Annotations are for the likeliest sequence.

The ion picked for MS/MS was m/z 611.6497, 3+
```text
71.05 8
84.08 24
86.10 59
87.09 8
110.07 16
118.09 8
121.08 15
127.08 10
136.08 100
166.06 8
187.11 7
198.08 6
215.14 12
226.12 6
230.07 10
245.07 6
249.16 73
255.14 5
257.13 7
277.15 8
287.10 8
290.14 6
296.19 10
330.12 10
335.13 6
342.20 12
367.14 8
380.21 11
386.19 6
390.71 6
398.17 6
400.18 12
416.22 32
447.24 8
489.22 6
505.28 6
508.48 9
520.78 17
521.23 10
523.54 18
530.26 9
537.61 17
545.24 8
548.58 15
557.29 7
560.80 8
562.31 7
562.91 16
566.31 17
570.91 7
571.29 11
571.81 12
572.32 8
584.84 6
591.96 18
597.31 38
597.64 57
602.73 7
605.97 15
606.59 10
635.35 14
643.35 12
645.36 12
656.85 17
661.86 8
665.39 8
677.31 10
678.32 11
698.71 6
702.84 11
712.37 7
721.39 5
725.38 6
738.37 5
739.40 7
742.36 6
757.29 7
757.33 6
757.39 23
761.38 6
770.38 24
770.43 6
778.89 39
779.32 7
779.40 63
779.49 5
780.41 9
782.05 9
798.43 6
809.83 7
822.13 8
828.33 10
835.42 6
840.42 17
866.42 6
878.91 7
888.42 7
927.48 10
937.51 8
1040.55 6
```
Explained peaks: 416.22: y4, 530.26: y5 +N, 643.35: y6 +L, 780.41: y7 +H, 390.71: y7²⁺, 927.48: y8 +F, 1040.55: y9 +I, 520.78: y9²⁺, 656.85: y11²⁺ +K[+43.0058]T, 721.39: y12²⁺ +E, 778.89: y13²⁺ +D, 835.42: y14²⁺ +L, 557.29: y14³⁺, 277.15: b2 +YL, 521.23: b4 +DE, 257.13: y5-NH3²⁺, 562.31: y10-H2O²⁺, 712.37: y12-H2O²⁺, 770.38: y13-NH3²⁺, 249.16: a2, 605.97: p-NH3³⁺, 86.10: immonium L/I, 110.07: immonium H, 136.08: immonium Y, 779.40: y13²⁺+i
Best hit: YLDEK[+43.0058]TIFHLNPSGR
Probability correct: 90%
Mods: carbamylation on K5
Formula: C82H125N23O25
Theoretical neutral mass: 1831.9217 Da
Precursor error: +3.0 ppm
Bonds covered: 10 of 14
Precursor neutral mass: 1831.927 Da
Order taken from the database: K5-T6, P12-R15

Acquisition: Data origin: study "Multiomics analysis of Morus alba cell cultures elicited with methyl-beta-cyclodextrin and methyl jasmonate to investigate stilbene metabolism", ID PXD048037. The origin of the sample is Morus alba. The enzyme used for digestion was trypsin. Note that the data were acquired on 6550 iFunnel Q-TOF LC/MS with CID fragmentation.